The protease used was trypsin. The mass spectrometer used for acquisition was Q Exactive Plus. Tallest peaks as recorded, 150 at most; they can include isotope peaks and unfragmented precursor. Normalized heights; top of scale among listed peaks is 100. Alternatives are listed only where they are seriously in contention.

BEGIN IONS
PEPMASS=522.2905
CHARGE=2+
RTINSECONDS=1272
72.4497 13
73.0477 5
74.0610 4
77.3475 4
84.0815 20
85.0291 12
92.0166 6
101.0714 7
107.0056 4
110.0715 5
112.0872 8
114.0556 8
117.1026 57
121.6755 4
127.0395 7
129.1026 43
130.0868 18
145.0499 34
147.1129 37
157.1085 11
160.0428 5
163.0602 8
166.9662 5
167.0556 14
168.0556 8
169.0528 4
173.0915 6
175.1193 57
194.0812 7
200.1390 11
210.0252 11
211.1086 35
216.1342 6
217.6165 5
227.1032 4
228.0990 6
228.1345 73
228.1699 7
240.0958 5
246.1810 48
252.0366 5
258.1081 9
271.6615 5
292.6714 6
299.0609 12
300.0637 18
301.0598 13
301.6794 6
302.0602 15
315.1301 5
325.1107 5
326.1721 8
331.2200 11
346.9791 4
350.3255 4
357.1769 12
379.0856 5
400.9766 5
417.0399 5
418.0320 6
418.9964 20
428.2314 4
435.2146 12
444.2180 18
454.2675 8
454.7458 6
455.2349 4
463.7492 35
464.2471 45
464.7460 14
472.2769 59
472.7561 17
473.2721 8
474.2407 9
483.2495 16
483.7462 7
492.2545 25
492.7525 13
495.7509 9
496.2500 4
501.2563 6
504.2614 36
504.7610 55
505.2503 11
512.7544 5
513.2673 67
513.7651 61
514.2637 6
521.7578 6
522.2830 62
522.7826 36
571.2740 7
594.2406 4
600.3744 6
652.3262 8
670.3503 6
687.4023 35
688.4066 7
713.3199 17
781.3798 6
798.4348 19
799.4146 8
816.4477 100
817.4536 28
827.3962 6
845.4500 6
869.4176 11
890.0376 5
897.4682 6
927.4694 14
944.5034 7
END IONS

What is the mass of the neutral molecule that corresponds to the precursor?
It comes to 1042.566 Da, via (m/z − 1.00728) × 2.

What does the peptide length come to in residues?
It has 9 residues.

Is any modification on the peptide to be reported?
No reportable modification.

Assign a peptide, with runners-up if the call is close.
1. VQESKPEVK [0.99]

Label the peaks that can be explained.
84.0815 = K-NH3 immonium | 101.0714 = Q immonium | 129.1026 = y1-H2O | 130.0868 = y1-NH3 | 147.1129 = y1 | 200.1390 = a2 | 211.1086 = b2-NH3 | 228.1345 = b2 | 228.1699 = y2-H2O | 246.1810 = y2 | 326.1721 = internal-PEV | 357.1769 = b3 | 454.2675 = y4-H2O | 463.7492 = y8-H2O++ | 464.2471 = y8-NH3++ | 464.7460 = y8-NH3++ 13C | 472.2769 = y4 | 472.7561 = y8++ | 600.3744 = y5 | 652.3262 = b6-NH3 | 687.4023 = y6 | 688.4066 = y6 13C | 781.3798 = b7-NH3 | 798.4348 = y7-H2O | 799.4146 = y7-NH3 | 816.4477 = y7 | 817.4536 = y7 13C | 897.4682 = b8 | 944.5034 = y8

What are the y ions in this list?
y1, y2, y4, y5, y6, y7 and y8.

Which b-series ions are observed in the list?
b2, b3 and b8.